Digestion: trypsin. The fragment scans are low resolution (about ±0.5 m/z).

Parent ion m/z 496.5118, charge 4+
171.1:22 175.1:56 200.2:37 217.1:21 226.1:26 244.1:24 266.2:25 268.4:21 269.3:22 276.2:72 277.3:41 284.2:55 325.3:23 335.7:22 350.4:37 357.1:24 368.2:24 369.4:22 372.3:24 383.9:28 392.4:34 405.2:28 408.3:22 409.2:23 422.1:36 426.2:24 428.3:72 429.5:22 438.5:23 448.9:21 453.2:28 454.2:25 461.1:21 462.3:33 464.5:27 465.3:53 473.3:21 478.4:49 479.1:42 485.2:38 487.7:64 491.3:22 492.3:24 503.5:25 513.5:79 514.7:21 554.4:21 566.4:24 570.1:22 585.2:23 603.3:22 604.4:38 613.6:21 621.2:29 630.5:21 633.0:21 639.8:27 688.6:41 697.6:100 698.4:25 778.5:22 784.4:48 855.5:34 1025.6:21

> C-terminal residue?
R (arginine).

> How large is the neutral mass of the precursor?
1982.018 Da, from (m/z − 1.00728) × 4.

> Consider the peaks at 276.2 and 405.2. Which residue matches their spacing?
It works out to 129.0, which fits glutamate (E) (residue mass 129.0).

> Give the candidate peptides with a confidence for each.
SSSEAKPASLGLAGGHKETR
Posterior probability: 99%

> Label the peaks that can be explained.
175.1,y1 or b2
244.1,b3-H2O
276.2,y2
405.2,y3
428.3,y8^2+
462.3,b5
465.3,y14^3+
492.3,prec-H2O^4+
513.5,y10^2+
570.1,y11^2+ or b18^3+
613.6,y12^2+
633.0,y19^3+
697.6,y14^2+
784.4,y7
855.5,y8
1025.6,y10

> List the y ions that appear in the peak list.
y2, y3, y7, y8, y10, y12, y14 and y19.

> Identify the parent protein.
Protein capicua homolog (Cic, Q924A2), residues 1184 to 1203.

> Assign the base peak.
m/z 697.6 is assigned as y14^2+, that is, the last 14 residues (PASLGLAGGHKETR), charge 2+.